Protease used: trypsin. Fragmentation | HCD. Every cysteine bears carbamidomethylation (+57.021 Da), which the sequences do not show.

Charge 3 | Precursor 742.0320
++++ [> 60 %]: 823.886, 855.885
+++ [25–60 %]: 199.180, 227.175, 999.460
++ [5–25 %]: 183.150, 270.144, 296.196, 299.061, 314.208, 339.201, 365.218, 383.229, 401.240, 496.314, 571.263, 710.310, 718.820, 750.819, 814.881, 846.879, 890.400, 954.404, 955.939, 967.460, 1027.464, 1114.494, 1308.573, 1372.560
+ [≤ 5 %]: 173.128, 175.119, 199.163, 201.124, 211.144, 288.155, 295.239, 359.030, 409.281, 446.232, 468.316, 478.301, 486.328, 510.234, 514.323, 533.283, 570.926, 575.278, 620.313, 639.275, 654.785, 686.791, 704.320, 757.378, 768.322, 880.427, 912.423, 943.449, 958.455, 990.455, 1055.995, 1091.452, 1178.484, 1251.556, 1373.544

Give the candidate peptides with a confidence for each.
#1 LLSSIPIQGHSHWEETSM(+15.99)R (prob. 0.99)

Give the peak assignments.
[(173.13, "int. LS-CO"), (175.12, "y1"), (183.15, "int. IP-CO"), (199.18, "a2"), (201.12, "int. LS"), (211.14, "int. IP"), (227.18, "b2"), (270.14, "int. LSS-H2O"), (288.16, "int. LSS"), (296.20, "b3-H2O"), (314.21, "b3"), (339.20, "int. PIQ"), (383.23, "b4-H2O"), (401.24, "b4"), (486.33, "a5"), (496.31, "b5-H2O"), (510.23, "y4"), (514.32, "b5"), (533.28, "int. PIQGH"), (575.28, "y5-CH4SO"), (620.31, "int. PIQGHS"), (639.28, "y5"), (654.79, "y11-CH4SO^2"), (686.79, "y11^2"), (704.32, "y6-CH4SO"), (718.82, "y12-CH4SO^2"), (750.82, "y12^2"), (768.32, "y6"), (823.89, "y14-CH4SO^2"), (846.88, "y14-H2O^2"), (855.89, "y14^2"), (880.43, "y15-CH4SO^2"), (890.40, "y7-CH4SO"), (912.42, "y15^2"), (943.45, "b17-NH3^2"), (954.40, "y7"), (955.94, "y16^2"), (967.46, "y17-CH4SO^2"), (990.46, "y17-H2O^2"), (999.46, "y17^2"), (1027.46, "y8-CH4SO"), (1056.00, "y18^2"), (1091.45, "y8"), (1114.49, "y9-CH4SO"), (1178.48, "y9"), (1251.56, "y10-CH4SO"), (1308.57, "y11-CH4SO"), (1372.56, "y11")]